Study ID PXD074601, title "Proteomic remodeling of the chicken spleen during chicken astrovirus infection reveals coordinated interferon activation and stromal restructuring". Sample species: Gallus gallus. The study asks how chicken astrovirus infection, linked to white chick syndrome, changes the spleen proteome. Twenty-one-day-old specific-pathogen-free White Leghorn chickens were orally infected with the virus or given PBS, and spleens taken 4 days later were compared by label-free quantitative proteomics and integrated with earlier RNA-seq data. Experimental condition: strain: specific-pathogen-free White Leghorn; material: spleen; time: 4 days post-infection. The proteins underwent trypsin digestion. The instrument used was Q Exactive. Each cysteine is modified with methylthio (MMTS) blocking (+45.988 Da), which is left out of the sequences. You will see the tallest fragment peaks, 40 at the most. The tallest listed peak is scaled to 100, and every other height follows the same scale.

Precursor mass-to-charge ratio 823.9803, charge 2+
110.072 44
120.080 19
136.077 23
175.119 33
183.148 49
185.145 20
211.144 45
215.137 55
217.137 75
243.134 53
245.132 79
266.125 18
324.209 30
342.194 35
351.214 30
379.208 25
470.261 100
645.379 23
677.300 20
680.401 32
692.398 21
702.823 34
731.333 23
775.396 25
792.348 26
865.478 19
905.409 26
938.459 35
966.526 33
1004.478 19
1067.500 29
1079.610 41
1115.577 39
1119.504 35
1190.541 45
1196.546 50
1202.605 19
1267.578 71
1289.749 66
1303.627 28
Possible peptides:
1. MLIPILTGQPLPPEK 99%
Mods: none | Molecular formula: C77H131N17O20S | Theoretical neutral mass: 1645.9477 Da | Error: -1.0 ppm | Measured neutral mass: 1645.946 Da | Residues the ladder does not order: M1-L2, P4-I5, G8-Q9, P10-L11, P12-K15
Fragment assignments:
a(2)	217.137
b(2)	245.132
y(4)	470.261
y(12)++	645.379
y(6)	680.401
y(8)	865.478
y(9)	966.526
y(10)	1079.610
y(12)	1289.749
Another precursor seems to contribute: IAGHAEEYGAETLER (2+), giving y(1) 175.119, b(4) 379.208, y(7) 775.396, y(8) 938.459, y(9) 1067.500, y(10) 1196.546, y(11) 1267.578